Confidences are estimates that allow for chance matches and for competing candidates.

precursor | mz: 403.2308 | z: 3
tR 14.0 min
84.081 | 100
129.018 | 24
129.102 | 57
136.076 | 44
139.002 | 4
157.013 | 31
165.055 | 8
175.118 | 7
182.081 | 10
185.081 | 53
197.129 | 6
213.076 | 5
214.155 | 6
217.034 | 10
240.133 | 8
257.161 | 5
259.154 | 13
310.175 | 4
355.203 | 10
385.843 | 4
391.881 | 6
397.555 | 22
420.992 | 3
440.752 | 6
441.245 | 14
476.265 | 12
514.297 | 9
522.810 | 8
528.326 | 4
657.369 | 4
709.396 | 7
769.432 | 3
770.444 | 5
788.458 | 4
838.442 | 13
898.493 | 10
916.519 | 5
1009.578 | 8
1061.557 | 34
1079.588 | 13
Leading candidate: KQIEKRDKY, firm
Matched intensity: 54%; Bond coverage: 6 of 8; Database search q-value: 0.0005; Residues the ladder does not order: K5-D7
Ion assignments:
182.081: y(1)
310.175: y(2)
709.396: y(5)
355.203: y(5)^2
838.442: y(6)
476.265: y(7)^2
1079.588: y(8)
257.161: b(2)
898.493: b(7)
1061.557: y(8)-H2O
240.133: b(2)-NH3
440.752: b(7)-H2O^2
441.245: b(7)-NH3^2
1009.578: b(8)-NH3
397.555: precursor-NH3^3
528.326: internal KRDK
84.081: Imm-K-NH3
136.076: Imm-Y

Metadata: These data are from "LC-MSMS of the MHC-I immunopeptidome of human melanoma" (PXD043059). The sample was taken from Homo sapiens. The spectra come from peptides that were not subjected to protease digestion. The instrument used was orbitrap.